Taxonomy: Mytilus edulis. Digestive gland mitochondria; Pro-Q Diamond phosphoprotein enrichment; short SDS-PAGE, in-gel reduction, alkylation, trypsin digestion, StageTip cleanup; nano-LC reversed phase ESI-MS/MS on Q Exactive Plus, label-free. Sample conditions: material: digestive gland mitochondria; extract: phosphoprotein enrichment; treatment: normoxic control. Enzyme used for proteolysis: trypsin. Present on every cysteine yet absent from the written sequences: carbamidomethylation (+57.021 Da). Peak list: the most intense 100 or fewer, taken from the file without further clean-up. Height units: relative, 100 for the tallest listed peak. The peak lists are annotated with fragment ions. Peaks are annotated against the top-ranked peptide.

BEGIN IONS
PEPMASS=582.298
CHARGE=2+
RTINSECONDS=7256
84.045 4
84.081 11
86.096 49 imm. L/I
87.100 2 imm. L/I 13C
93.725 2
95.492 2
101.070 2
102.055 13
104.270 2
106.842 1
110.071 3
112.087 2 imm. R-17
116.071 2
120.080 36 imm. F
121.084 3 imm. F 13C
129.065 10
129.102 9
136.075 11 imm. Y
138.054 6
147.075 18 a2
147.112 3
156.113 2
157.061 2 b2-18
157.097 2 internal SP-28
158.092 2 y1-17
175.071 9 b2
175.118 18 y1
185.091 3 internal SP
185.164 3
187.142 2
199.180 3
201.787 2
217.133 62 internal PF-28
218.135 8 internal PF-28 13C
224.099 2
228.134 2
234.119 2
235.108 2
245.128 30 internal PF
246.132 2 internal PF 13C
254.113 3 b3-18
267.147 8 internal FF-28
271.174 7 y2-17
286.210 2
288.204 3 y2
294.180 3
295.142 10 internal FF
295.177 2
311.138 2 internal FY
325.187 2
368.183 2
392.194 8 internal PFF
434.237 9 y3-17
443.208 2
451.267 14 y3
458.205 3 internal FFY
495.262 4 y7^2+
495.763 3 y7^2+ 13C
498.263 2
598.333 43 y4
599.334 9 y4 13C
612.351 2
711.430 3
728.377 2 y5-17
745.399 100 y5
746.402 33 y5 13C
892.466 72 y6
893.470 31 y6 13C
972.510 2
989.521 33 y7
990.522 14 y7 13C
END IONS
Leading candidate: SSPFFFYLR - very strong
PTMs: none
Chemical formula: C59H78N12O13
Theoretical neutral mass: 1162.5811 Da
Explained intensity: 86%
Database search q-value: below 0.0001
Measured neutral mass: 1162.581 Da
Residues the ladder does not order: none